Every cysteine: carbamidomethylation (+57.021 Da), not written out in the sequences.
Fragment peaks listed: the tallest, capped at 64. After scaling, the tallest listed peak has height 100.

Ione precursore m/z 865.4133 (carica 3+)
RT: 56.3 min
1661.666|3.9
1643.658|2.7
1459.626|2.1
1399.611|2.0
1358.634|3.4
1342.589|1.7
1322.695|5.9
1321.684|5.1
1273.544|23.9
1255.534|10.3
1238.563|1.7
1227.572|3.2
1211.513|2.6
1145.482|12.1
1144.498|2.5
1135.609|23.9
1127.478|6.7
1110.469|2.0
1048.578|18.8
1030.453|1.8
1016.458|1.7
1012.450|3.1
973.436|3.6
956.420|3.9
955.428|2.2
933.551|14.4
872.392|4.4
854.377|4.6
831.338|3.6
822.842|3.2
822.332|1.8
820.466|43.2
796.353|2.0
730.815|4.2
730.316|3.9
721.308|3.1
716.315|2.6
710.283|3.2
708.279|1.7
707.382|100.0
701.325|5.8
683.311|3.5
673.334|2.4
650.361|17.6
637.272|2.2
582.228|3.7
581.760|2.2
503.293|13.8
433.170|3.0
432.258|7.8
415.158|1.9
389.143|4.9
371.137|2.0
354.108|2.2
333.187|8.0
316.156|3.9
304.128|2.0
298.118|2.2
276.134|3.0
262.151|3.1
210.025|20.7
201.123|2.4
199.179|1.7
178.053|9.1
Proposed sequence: EGYTIHGNTGDQWSDLLGFAVASR
Estimated confidence: 0.99
Not ruled out: none found
Precursor mass error: -0.6 ppm
Intensity explained: 81%
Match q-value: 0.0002
Neutral mass: 2593.218 Da
Order taken from the database: E1-H6, G7-N8, S23-R24
Matched peaks: 262.151 (y2), 276.134 (internal GFA), 333.187 (y3), 371.137 (internal WSD-H2O), 389.143 (internal WSD), 432.258 (y4), 433.170 (b4-H2O), 503.293 (y5), 637.272 (b12^2), 650.361 (y6), 673.334 (a6), 683.311 (b6-H2O), 701.325 (b6), 707.382 (y7), 721.308 (b13-H2O^2), 730.316 (b13^2), 730.815 (b13^2 iso1), 820.466 (y8), 822.332 (b15-H2O^2), 831.338 (b15^2), 854.377 (b8-H2O), 872.392 (b8), 933.551 (y9), 955.428 (b9-H2O), 973.436 (b9), 1012.450 (b10-H2O), 1030.453 (b10), 1048.578 (y10), 1127.478 (b11-H2O), 1135.609 (y11), 1145.482 (b11), 1255.534 (b12-H2O), 1273.544 (b12), 1321.684 (y12), 1322.695 (y12 iso1), 1459.626 (b13), 1643.658 (b15-H2O), 1661.666 (b15)

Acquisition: Sample species: Arabidopsis thaliana. Recorded for this sample: strain: Col-0; material: seedlings; time: 2 weeks old. Proteolysis: trypsin. Acquired on Q Exactive with HCD.